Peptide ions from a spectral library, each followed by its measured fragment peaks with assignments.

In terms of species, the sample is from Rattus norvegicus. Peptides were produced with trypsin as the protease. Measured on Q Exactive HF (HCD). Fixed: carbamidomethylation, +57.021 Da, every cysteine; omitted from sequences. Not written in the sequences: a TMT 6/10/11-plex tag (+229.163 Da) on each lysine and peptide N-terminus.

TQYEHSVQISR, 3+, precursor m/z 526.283
[102.055 49] E immonium
[110.072 412] H immonium
[112.087 55] R-NH3 immonium
[136.076 100] Y immonium
[158.091 53] y1-NH3
[175.119 213] y1
[217.080 33]
[217.109 177]
[217.139 35]
[218.195 40]
[218.215 49]
[218.234 40]
[225.096 27]
[230.170 137] intact tag
[237.148 32]
[255.107 22]
[272.135 126]
[289.162 999]
[289.198 41]
[304.285 27]
[304.319 21]
[317.199 60]
[375.231 30] y3
[376.229 24]
[376.275 47]
[404.232 118]
[404.720 26] y7-H2O^2
[405.231 22]
[413.729 42] y7^2
[444.721 77] b5^2
[459.278 105] b2
[460.273 31]
[474.243 35]
[479.235 41] b6-H2O^2
[488.238 46] b6^2
[494.317 158]
[494.806 38]
[503.294 95] y4
[504.289 27]
[513.332 52]
[517.256 21]
[517.772 38]
[518.290 22]
[520.276 43] p-H2O^3
[520.604 26] p-NH3^3
[576.387 25]
[594.338 30] a3
[602.366 126] y5
[603.360 25]
[620.355 29]
[622.337 106] b3
[648.336 75]
[689.395 264] y6
[690.390 76]
[723.381 41]
[735.338 36]
[751.384 263] b4
[763.383 581]
[823.383 23]
[826.437 63] y7
[877.412 41]
[893.413 30]
[894.407 107]
[897.409 78]
ID confidence: 99%

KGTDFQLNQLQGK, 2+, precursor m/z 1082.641
[107.968 261]
[120.290 340]
[120.345 445]
[120.356 84]
[120.400 182]
[138.056 61]
[156.445 53]
[168.066 61]
[173.149 87]
[204.086 100]
[230.170 622] intact tag
[240.944 47]
[304.272 90]
[304.316 188]
[376.275 247] y1
[410.273 62]
[433.299 550] y2
[544.331 56] y3-NH3
[561.357 415] y3
[587.428 310] b1
[644.452 56] b2
[674.446 214] y4
[692.522 106]
[745.933 76] b9^2
[763.535 84]
[802.494 161] y5
[858.456 63]
[860.525 999] b4
[867.010 120]
[912.410 62]
[916.543 160] y6
[1004.085 117]
[1004.578 193]
[1007.595 103] b5
[1030.632 73]
[1061.147 83]
[1065.596 94]
[1073.638 237] p-H2O^2
[1074.136 730] p-NH3^2
[1135.665 109] b6
[1157.727 100]
[1158.674 76]
[1248.745 122] b7
[1304.747 445] y9
[1362.761 122] b8
[1420.773 75]
[1490.849 221] b9
[1577.862 187] y12
[1603.929 166] b10
[1731.982 128] b11
[1935.104 76]
[1936.106 111]
[1989.140 76]
[1992.135 79]
[2006.147 130]
[2007.155 341]
ID confidence: 99%

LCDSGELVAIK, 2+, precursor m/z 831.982
[110.072 257]
[120.081 95]
[136.076 67]
[156.077 71]
[173.150 65]
[175.120 112]
[175.157 61]
[176.160 63]
[188.159 42]
[225.098 64]
[230.116 40]
[230.171 969] intact tag
[235.120 60]
[248.181 205]
[304.294 57]
[315.259 168] a1
[343.255 361] b1
[376.276 999] y1
[433.184 204]
[461.178 157]
[463.308 135]
[479.192 68]
[489.361 326] y2
[503.284 111] b2
[507.323 51]
[560.398 510] y3
[576.394 42]
[592.835 42]
[618.314 656] b3
[652.355 68] y10-NH3^2
[659.468 202] y4
[685.409 67]
[705.342 83] b4
[762.370 58] b5
[772.558 133] y5
[777.475 125]
[800.474 45]
[811.435 48]
[816.456 43]
[822.943 235]
[823.439 290]
[833.970 56]
[891.404 245] b6
[940.530 90]
[941.551 47]
[958.617 61] y7
[1004.496 312] b7
[1045.652 361] y8
[1087.603 45]
[1103.564 304] b8
[1160.671 71] y9
[1174.605 265] b9
[1176.594 78]
[1184.653 256]
[1287.687 174] b10
[1320.696 167] y10
[1321.683 123]
[1322.714 45]
[1433.782 87]
[1488.785 40]
[1489.796 42]
[1504.856 102]
[1505.833 361]
[1506.830 420]
ID confidence: 99%

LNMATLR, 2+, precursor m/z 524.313
[101.071 37]
[104.053 51] M immonium
[110.072 189]
[112.087 101] R-NH3 immonium
[115.087 74]
[116.071 72]
[120.081 88]
[136.076 131]
[156.113 55]
[157.109 32] y1-H2O
[158.093 197] y1-NH3
[169.133 31]
[173.149 31]
[175.119 999] y1
[176.160 36]
[187.145 61] int. TL-CO
[188.160 44]
[215.138 65] int. TL
[230.171 547] intact tag
[248.181 98]
[271.177 155] y2-NH3
[288.203 69] y2
[315.261 110] a1
[330.191 39]
[343.255 205] b1
[367.229 33]
[371.710 33]
[372.225 51] y3-NH3
[376.276 124]
[380.715 55]
[414.255 40]
[425.252 63]
[457.298 195] b2
[460.288 52] y4
[471.312 41]
[496.335 50]
[502.302 167]
[515.307 128] p-H2O^2
[515.805 136] p-NH3^2
[560.341 55] a3
[585.360 33]
[586.360 46]
[588.340 241] b3
[591.328 69] y5
[631.383 44] a4
[659.377 338] b4
[688.350 39] y6-NH3
[705.373 239] y6
[708.843 31]
[716.398 83]
[732.430 65] a5
[742.411 156] b5-H2O
[760.424 501] b5
[818.455 136]
[829.474 30]
[845.508 43] a6
[846.480 29]
[855.498 51] b6-H2O
[872.480 54]
[873.501 158] b6
[874.494 76]
[875.483 60]
[889.493 228]
[890.495 650]
ID confidence: 99%

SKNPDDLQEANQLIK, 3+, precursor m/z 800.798
[110.072 132]
[217.098 76]
[217.121 76]
[230.170 292] intact tag
[248.181 158]
[376.276 834] y1
[384.151 79]
[394.756 113] b3^2
[483.221 63]
[489.361 625] y2
[490.372 118]
[500.796 431] b5^2
[557.810 85]
[558.309 999] b6^2
[577.351 73]
[602.445 490] y3
[614.852 234] b7^2
[664.885 107]
[678.881 493] b8^2
[687.372 66]
[728.880 70]
[729.397 161]
[730.377 132]
[730.518 151]
[737.418 80]
[742.903 93]
[743.402 652] b9^2
[751.405 97]
[764.901 84]
[765.405 97]
[765.895 74]
[769.421 134]
[778.921 421] b10^2
[788.513 63]
[793.488 69]
[794.485 103]
[794.791 188] p-H2O^3
[795.123 839] p-NH3^3
[796.480 64]
[802.399 71]
[820.929 70]
[821.443 65]
[821.941 85]
[822.445 113]
[835.941 280] b11^2
[844.571 237]
[844.956 80]
[885.982 83]
[886.470 75]
[891.448 66]
[899.476 73]
[899.971 361] b12^2
[915.586 275] y6
[956.513 161] b13^2
[1013.054 74] b14^2
[1013.568 86]
[1044.622 177] y7
[1114.126 67]
[1115.613 127] b6
[1121.635 73]
[1122.132 175]
[1172.702 68]
[1285.772 124] y9
[1400.791 62] y10
ID confidence: 99%

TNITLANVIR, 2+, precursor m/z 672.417
[101.072 305]
[104.053 160]
[110.072 232]
[120.081 239]
[136.076 196]
[158.092 103] y1-NH3
[159.077 100]
[166.087 171]
[175.119 955] y1
[230.171 999] intact tag
[237.125 87]
[248.182 192]
[271.177 138] y2-NH3
[287.193 85]
[288.203 108] y2
[304.291 118]
[315.132 106]
[331.217 192] b1
[376.275 439]
[400.277 89]
[422.264 160]
[442.221 87]
[442.325 100]
[445.262 206] b2
[472.299 87]
[480.264 88]
[500.283 725]
[507.279 114]
[513.364 102]
[543.333 207]
[546.383 103]
[558.348 102] b3
[593.351 284]
[620.360 91]
[630.378 140]
[639.898 168]
[641.392 202] b4-H2O
[644.393 175]
[650.402 190]
[659.396 187] b4
[663.409 173] p-H2O^2
[663.909 198] p-NH3^2
[694.380 116]
[713.485 92]
[721.408 362]
[748.422 283]
[759.424 91]
[772.476 213] b5
[786.484 200] y7
[836.439 159]
[842.526 259]
[843.521 784] b6
[879.459 252]
[899.569 94] y8
[907.478 294]
[913.487 87]
[957.564 269] b7
[1013.607 218] y9
[1014.627 98]
[1056.636 214] b8
[1114.666 181]
[1184.669 112]
[1185.693 374]
[1186.693 579]
ID confidence: 99%